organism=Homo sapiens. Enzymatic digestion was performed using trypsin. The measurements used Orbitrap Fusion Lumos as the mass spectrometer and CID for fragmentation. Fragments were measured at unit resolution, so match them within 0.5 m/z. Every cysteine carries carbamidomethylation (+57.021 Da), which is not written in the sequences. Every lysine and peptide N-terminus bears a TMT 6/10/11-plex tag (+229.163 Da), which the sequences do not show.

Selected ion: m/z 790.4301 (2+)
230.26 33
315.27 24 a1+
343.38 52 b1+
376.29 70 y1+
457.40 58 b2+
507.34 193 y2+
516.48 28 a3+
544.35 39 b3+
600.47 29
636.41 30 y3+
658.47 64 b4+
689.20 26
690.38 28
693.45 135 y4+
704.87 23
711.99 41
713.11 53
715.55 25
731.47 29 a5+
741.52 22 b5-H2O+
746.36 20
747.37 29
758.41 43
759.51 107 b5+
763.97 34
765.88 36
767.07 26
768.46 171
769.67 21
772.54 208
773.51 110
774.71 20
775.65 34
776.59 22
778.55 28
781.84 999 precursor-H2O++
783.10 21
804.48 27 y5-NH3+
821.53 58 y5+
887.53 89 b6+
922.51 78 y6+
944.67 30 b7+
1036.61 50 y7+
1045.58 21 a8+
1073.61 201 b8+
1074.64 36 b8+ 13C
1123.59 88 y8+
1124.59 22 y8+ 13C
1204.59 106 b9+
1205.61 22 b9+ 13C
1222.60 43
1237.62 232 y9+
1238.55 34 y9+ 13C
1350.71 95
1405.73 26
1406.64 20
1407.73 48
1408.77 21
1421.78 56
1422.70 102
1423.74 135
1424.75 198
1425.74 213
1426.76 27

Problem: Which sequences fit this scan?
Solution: LNSNTQGEMK 99%

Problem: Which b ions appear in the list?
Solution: b1, b2, b3, b4, b5, b6, b7, b8 and b9.

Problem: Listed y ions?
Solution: y1, y2, y3, y4, y5, y6, y7, y8 and y9.

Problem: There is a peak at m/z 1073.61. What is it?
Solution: The peak at m/z 1073.61 is b8+: the first 8 residues (LNSNTQGE), charge 1+.

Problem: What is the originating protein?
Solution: Urokinase-type plasminogen activator (PLAU, P00749), residues 244 to 253.